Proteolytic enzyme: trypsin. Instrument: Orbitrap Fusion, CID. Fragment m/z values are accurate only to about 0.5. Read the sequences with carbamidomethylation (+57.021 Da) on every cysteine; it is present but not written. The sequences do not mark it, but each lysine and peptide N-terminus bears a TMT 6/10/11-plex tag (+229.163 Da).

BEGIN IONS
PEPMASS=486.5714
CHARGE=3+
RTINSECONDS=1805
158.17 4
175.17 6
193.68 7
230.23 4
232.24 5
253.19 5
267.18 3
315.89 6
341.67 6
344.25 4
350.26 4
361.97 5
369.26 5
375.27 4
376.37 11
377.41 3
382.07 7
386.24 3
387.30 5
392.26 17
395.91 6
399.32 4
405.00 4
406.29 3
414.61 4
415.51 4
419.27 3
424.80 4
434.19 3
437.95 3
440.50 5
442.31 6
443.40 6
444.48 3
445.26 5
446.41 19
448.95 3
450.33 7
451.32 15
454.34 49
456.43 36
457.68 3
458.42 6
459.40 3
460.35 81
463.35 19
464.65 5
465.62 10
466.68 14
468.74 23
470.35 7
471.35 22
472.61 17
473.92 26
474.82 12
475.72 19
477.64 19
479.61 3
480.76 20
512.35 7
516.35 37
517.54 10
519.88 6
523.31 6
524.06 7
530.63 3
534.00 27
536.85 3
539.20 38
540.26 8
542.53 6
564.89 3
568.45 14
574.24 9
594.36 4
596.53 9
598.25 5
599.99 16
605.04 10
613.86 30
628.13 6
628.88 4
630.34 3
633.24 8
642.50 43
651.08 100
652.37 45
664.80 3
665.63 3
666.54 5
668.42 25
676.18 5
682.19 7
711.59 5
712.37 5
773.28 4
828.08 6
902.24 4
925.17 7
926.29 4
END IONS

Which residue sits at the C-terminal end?
R, arginine.

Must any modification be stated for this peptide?
Modifications to report: none.

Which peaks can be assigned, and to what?
175.17 = y1 | 232.24 = y2 | 392.26 = y3 | 539.20 = y4 | 668.42 = y5 | 463.35 = y7^2 | 386.24 = b1 | 460.35 = b5^2 | 534.00 = b6^2 | 613.86 = b7^2 | 642.50 = b8^2 | 454.34 = y7-H2O^2 | 516.35 = b2-NH3 | 451.32 = b5-H2O^2 | 605.04 = b7-H2O^2 | 480.76 = p-H2O^3 | 517.54 = b2-NH3 M+1 | 540.26 = y4 M+1

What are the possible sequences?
{"RFPCEFCGR": "99%"}